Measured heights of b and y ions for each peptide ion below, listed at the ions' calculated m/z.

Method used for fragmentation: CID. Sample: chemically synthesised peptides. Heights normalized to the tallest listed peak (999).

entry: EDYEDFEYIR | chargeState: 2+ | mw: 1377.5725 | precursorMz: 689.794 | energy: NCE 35
245.08 [60] (b2)
288.20 [230] (y2)
408.14 [150] (b3)
451.27 [999] (y3)
486.23 [20] (y7^2)
537.18 [90] (b4)
567.76 [220] (y8^2)
580.31 [839] (y4)
625.27 [20] (y9^2)
652.21 [90] (b5)
727.38 [689] (y5)
799.28 [80] (b6)
842.40 [989] (y6)
928.32 [130] (b7)
971.45 [340] (y7)
1091.38 [70] (b8)
1134.51 [220] (y8)
1204.47 [140] (b9)
//

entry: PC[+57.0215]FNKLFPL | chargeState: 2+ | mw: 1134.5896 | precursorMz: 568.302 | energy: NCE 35
229.15 [829] (y2)
258.09 [100] (b2)
376.22 [160] (y3)
405.16 [30] (b3)
454.23 [40] (b7^2)
489.31 [150] (y4)
502.75 [140] (b8^2)
519.20 [40] (b4)
519.78 [50] (y8^2)
617.40 [20] (y5)
647.30 [110] (b5)
731.45 [50] (y6)
760.38 [130] (b6)
878.51 [190] (y7)
907.45 [999] (b7)
1038.54 [30] (y8)
//

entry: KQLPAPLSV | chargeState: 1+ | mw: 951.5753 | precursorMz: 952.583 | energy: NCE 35
370.24 [50] (b3)
415.26 [529] (y4)
467.30 [10] (b4)
486.29 [20] (y5)
538.33 [370] (b5)
583.34 [999] (y6)
635.39 [50] (b6)
696.43 [450] (y7)
748.47 [360] (b7)
824.49 [130] (y8)
835.50 [430] (b8)
//

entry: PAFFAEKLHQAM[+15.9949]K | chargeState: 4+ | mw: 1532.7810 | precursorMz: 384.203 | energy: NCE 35
147.11 [70] (y1)
169.10 [250] (b2)
183.10 [30] (y3^2)
210.77 [20] (y5^3)
247.13 [140] (y4^2)
291.17 [60] (y7^3)
294.15 [70] (y2)
315.66 [20] (y5^2)
316.17 [250] (b3)
334.18 [50] (y8^3)
347.86 [679] (b9^3)
357.86 [100] (y9^3)
365.19 [360] (y3)
372.20 [200] (y6^2)
390.54 [180] (b10^3)
396.21 [40] (b7^2)
406.88 [150] (y10^3)
414.22 [130] (b11^3)
436.24 [390] (y7^2)
452.75 [60] (b8^2)
455.90 [999] (y11^3)
463.23 [639] (b4)
479.58 [899] (y12^3)
493.24 [370] (y4)
500.77 [300] (y8^2)
521.28 [450] (b9^2)
534.27 [200] (b5)
536.28 [799] (y9^2)
585.31 [20] (b10^2)
609.82 [889] (y10^2)
620.83 [60] (b11^2)
630.30 [60] (y5)
663.31 [50] (b6)
683.35 [40] (y11^2)
743.39 [30] (y6)
791.41 [10] (b7)
//